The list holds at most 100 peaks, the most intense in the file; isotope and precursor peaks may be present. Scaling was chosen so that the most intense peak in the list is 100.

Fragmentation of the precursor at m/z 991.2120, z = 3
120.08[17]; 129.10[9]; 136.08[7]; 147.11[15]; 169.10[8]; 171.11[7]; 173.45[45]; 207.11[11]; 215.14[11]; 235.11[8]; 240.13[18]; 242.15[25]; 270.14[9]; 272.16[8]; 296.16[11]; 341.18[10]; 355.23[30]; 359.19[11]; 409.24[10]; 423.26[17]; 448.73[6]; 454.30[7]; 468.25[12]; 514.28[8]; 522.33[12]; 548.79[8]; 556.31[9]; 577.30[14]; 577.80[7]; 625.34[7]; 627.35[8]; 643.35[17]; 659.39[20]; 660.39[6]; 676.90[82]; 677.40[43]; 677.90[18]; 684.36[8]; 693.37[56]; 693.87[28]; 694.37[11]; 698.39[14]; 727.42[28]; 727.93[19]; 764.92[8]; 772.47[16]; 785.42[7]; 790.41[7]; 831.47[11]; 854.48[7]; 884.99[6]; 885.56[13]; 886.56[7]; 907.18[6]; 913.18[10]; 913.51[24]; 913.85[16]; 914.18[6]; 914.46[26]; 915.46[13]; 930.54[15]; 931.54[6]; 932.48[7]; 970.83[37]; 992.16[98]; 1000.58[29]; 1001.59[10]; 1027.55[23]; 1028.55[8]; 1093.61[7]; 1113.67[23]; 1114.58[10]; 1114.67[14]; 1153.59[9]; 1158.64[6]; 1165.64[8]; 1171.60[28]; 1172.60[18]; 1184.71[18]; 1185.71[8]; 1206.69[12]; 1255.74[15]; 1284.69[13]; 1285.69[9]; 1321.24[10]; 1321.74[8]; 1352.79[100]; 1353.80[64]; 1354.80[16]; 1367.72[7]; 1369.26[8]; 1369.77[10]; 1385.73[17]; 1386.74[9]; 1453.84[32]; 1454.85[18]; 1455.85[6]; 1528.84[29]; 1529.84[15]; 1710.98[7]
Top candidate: FSPPTLFAASEISGITPAALDILHVYIK
Reliability: 0.99
Theoretical neutral mass: 2970.6106 Da | Mass error: +1.2 ppm | Bond coverage: 17 of 27 | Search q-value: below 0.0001 | Source protein: tRNA uridine 5-carboxymethylaminomethyl modification enzyme MnmG (mnmG, A0AA86E0B6) | Residues: 589-616 | Organism: Sulfurospirillum multivorans | Order not fixed by the main ion series: F1-S2, P3-L6, S10-I12, S13-I15, Y26-I27
Annotated peaks:
120.08  immonium F
129.10  y1-H2O
136.08  immonium Y
147.11  y1
169.10  internal PA
171.11  internal GI
207.11  a2
215.14  internal TL
235.11  b2
240.13  internal PAA
270.14  internal TPA
272.16  internal GIT
296.16  internal PPT
341.18  internal TPAA
359.19  internal SGIT
409.24  internal PPTL
423.26  y3
468.25  internal PAALD
522.33  y4
556.31  internal PPTLF
625.34  b6-H2O
627.35  internal PPTLFA
643.35  b6
659.39  y5
660.39  y5 iso1
676.90  y12 2+
677.40  y12 2+ iso1
677.90  y12 2+ iso2
727.42  y13 2+
727.93  y13 2+ iso1
772.47  y6
790.41  b7
885.56  y7
886.56  y7 iso1
913.18  y26 3+
913.51  y26 3+ iso1
913.85  y26 3+ iso2
914.18  y26 3+ iso3
932.48  b9
1000.58  y8
1001.59  y8 iso1
1113.67  y9
1114.67  y9 iso1
1184.71  y10
1185.71  y10 iso1
1255.74  y11
1352.79  y12
1353.80  y12 iso1
1354.80  y12 iso2
1369.26  y26 2+
1369.77  y26 2+ iso1
1453.84  y13
1454.85  y13 iso1
1455.85  y13 iso2
1710.98  y16

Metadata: Species listed for the study: Sulfurospirillum multivorans and Sulfurospirillum cavolei NBRC 109482. Sample conditions: material: cells; extract: crude extract, short SDS gel cleanup. Digestion enzyme: trypsin. Instrument = Orbitrap Fusion; fragmentation = HCD.